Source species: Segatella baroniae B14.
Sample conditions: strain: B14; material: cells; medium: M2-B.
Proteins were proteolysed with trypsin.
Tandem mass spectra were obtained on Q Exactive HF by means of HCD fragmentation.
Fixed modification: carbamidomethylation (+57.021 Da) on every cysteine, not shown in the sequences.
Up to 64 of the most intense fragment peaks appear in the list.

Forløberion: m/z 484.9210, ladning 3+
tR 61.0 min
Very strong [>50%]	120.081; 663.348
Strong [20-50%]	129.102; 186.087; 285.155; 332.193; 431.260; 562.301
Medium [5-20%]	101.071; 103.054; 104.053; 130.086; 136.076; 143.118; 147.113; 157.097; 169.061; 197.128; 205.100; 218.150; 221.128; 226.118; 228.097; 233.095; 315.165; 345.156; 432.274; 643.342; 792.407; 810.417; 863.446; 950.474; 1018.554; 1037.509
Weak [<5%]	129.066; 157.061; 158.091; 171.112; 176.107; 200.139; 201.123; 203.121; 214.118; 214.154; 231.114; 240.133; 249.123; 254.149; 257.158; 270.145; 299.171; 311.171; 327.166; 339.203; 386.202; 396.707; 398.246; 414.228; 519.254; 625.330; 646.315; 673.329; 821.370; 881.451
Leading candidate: VGQISSAFTMVNAK (confidence 99%)
Modifications: none | Calculated monoisotopic mass: 1451.7442 Da | Precursor error: -2.1 ppm | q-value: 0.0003
Peak identities:
| m/z | ion |
|---|---|
| 147.113 | y1 |
| 218.150 | y2 |
| 332.193 | y3 |
| 431.260 | y4 |
| 562.301 | y5 |
| 663.348 | y6 |
| 810.417 | y7 |
| 881.451 | y8 |
| 157.097 | b2 |
| 285.155 | b3 |
| 643.342 | b7 |
| 130.086 | y1-NH3 |
| 200.139 | y2-H2O |
| 201.123 | y2-NH3 |
| 315.165 | y3-NH3 |
| 646.315 | y6-NH3 |
| 792.407 | y7-H2O |
| 396.707 | y7-H2O²⁺ |
| 863.446 | y8-H2O |
| 950.474 | y9-H2O |
| 1037.509 | y10-H2O |
| 519.254 | y10-H2O²⁺ |
| 625.330 | b7-H2O |
| 129.102 | a2 |
| 257.158 | a3 |
| 158.091 | int. GQ-CO |
| 186.087 | int. GQ |
| 203.121 | int. MV-CO |
| 205.100 | int. TM-CO |
| 214.118 | int. VN |
| 221.128 | int. FT-CO |
| 231.114 | int. MV |
| 233.095 | int. TM |
| 249.123 | int. FT |
| 299.171 | int. GQI |
| 345.156 | int. MVN |
| 386.202 | int. GQIS |
| 101.071 | imm. Q |
| 104.053 | imm. M |
| 120.081 | imm. F |